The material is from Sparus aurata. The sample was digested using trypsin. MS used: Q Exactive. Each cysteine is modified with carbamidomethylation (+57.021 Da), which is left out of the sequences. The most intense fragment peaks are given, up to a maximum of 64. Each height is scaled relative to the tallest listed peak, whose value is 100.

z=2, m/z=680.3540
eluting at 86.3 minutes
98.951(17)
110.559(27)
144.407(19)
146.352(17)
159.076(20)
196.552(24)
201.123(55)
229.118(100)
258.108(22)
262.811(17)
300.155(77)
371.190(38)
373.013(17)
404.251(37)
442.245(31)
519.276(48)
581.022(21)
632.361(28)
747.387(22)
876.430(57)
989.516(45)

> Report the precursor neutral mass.
Result 1358.693 Da; calc: (m/z − 1.00728) × 2.

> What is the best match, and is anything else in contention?
1. LDAALEDLN[Deamidated]GSLK (very strong)

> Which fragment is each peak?
201.123 is a2; 229.118 is b2; 258.108 is int(DAA); 300.155 is b3; 371.190 is b4; 404.251 is y4; 519.276 is y5; 632.361 is y6; 747.387 is y7; 876.430 is y8; 989.516 is y9

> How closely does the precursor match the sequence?
Error in ppm: +0.4 (calculated m/z 680.3537).

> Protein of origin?
glutathione transferase (gstt1b, A0A671UWT7), residues 133 to 145.

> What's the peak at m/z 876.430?
For m/z 876.430, the assignment is y8: the last 8 residues (EDLNGSLK), charge 1+.